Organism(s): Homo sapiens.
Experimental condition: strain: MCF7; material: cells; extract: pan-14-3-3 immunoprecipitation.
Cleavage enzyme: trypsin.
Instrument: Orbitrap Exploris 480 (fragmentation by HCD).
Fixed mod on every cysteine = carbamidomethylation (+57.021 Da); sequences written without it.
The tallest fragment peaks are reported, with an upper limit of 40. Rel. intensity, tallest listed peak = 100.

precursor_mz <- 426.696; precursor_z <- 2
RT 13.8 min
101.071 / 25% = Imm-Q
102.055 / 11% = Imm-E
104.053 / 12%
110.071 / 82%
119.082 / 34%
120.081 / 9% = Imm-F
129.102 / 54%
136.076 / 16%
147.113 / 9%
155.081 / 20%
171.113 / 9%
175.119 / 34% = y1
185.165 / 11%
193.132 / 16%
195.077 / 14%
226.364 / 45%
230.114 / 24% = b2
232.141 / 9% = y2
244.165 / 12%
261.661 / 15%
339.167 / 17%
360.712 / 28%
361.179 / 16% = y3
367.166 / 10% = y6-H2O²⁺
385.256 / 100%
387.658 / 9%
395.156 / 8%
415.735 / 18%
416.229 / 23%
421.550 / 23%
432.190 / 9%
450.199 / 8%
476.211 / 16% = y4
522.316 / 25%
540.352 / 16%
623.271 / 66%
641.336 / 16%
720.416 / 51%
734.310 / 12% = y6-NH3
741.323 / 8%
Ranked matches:
* TQFDEGR (prob. 0.99)
PTMs: none | Chemical formula: C35H53N11O14 | Calculated monoisotopic mass: 851.3773 Da | Share of listed intensity explained: 18% | Bond coverage: 5 of 6 | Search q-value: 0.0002 | Species: Homo sapiens | Residues the ladder does not order: T1-Q2